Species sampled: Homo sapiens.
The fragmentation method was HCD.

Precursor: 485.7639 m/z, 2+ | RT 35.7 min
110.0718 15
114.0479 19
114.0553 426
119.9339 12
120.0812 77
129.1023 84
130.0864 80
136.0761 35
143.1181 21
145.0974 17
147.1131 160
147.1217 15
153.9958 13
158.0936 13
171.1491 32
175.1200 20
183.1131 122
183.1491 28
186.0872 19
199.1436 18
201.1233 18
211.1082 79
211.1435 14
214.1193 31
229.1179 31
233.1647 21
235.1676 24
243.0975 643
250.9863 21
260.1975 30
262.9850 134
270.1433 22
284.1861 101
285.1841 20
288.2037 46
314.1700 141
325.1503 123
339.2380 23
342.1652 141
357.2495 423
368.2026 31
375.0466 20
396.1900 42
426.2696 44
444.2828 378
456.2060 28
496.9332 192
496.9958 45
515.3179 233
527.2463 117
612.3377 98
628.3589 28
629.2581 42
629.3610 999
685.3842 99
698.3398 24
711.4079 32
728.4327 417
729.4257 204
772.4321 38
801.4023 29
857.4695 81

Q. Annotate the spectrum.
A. 114.0553: b1 | 129.1023: y1-H2O | 130.0864: y1-NH3 | 147.1131: y1 | 158.0936: int. NA-CO | 183.1491: int. PL-CO | 186.0872: int. NA | 201.1233: int. EV-CO | 211.1082: int. EV-H2O | 211.1435: int. PL | 214.1193: int. VN | 229.1179: int. EV | 243.0975: b2 | 260.1975: y2 | 314.1700: a3 | 339.2380: y3-H2O | 342.1652: b3 | 357.2495: y3 | 426.2696: y4-H2O | 444.2828: y4 | 456.2060: b4 | 515.3179: y5 | 527.2463: b5 | 612.3377: y6-NH3 | 629.3610: y6 | 711.4079: y7-NH3 | 728.4327: y7 | 857.4695: y8

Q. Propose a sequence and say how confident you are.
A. (ac)-AEVNASPLK
Estimated probability: 0.99

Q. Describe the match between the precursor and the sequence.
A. We calculate m/z 485.7638, so the error is +0.1 ppm.

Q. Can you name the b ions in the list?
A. b1, b2, b3, b4 and b5.

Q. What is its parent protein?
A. Mitofusin-2 (MFN2, O95140), residues 22 to 30.